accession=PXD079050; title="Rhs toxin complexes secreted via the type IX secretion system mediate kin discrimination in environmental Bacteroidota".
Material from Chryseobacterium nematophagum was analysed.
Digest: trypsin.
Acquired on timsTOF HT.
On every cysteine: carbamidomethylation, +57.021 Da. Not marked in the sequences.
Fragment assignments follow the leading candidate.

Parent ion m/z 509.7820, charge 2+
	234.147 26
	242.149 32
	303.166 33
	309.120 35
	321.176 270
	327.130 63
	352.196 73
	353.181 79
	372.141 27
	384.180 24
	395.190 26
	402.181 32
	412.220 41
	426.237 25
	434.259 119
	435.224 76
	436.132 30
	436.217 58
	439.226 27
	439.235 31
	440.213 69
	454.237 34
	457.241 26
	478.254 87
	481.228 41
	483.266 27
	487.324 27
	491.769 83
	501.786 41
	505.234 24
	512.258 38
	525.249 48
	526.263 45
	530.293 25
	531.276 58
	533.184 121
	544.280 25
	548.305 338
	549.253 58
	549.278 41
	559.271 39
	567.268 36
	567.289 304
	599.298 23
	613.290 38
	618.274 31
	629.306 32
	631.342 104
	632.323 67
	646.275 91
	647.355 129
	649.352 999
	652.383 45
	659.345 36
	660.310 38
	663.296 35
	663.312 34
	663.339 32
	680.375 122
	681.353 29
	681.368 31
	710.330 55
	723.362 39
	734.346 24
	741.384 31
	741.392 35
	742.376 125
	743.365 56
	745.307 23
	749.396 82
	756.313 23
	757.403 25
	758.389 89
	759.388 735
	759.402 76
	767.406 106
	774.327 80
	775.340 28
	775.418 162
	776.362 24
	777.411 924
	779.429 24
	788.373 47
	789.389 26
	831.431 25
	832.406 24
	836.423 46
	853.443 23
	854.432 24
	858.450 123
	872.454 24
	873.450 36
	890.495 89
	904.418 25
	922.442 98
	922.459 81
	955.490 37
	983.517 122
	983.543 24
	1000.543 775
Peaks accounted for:
y2	234.147
y3	321.176
y4	434.259
y5	548.305
y6	649.352
y7	777.411
y8	890.495
b2	242.149
b8	872.454
y3-H2O	303.166
y5-H2O	530.293
y5-NH3	531.276
y6-H2O	631.342
y6-NH3	632.323
y7-H2O	759.402
b3-H2O	352.196
b3-NH3	353.181
b5-H2O	567.289
b6-H2O	680.375
b6-NH3	681.353
b7-H2O	767.406
b8-H2O	854.432
int. IQTN	457.241
Matches:
1) QIQTNLSSK	99%
Modifications: none
Formula: C42H75N13O16
Calculated mass: 1017.5455 Da
Error: +3.9 ppm
Matched intensity: 43%
Backbone bonds with an ion: 8 of 8
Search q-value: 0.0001
Neutral mass: 1017.549 Da